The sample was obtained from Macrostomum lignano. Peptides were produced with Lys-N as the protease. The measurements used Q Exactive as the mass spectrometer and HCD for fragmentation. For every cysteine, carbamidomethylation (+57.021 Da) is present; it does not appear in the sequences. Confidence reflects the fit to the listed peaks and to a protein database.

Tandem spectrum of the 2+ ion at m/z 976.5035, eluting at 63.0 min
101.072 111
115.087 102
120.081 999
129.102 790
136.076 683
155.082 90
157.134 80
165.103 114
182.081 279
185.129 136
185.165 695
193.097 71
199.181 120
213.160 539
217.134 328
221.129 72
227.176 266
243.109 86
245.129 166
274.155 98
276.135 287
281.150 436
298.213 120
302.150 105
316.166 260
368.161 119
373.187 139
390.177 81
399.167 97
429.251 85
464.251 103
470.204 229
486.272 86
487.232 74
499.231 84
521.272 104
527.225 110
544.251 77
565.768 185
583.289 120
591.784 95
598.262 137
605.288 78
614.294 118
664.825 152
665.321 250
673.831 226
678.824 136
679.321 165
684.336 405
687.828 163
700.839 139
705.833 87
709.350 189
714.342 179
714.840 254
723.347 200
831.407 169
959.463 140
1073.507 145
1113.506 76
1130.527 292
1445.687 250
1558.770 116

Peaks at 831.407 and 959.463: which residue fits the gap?
Observed difference: 128.056. Matching residue: glutamine (Q). Residue mass: 128.059.

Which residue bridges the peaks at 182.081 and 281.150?
The separation is 99.069, consistent with valine (V) at residue mass 99.068.

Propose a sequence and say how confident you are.
KSTFGYFQNGPFAILVY
Assignment confidence: 0.99

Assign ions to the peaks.
120.081 imm. F, 185.165 internal-LV-CO, 136.076 imm. Y, 213.160 internal-LV, 281.150 y2, 684.336 b6, 217.134 internal-PF-CO, 1130.527 b10, 276.135 internal-FQ, 182.081 y1, 227.176 internal-IL, 316.166 internal-PFA, 714.840 b13-NH3(2+), 1445.687 b13, 723.347 b13(2+), 565.768 b10(2+), 714.342 b13-H2O(2+), 831.407 b7, 245.129 internal-PF, 679.321 b12-NH3(2+), 687.828 b12(2+), 1073.507 b9, 959.463 b8, 373.187 internal-GPFA, 678.824 b12-H2O(2+), 185.129 internal-AI, 298.213 internal-AIL, 199.181 internal-IL-CO, 368.161 internal-FGY, 614.294 b11(2+), 1558.770 b14, 101.072 imm. Q, 302.150 internal-GPF, 521.272 b5, 464.251 b4, 155.082 internal-GP, 243.109 internal-QN, 429.251 internal-PFAI, 390.177 internal-FQN, 157.134 internal-AI-CO, 605.288 b11-H2O(2+), 1113.506 b10-NH3

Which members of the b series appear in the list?
b4, b5, b6, b7, b8, b9, b10, b11, b12, b13 and b14.

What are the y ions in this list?
y1 and y2.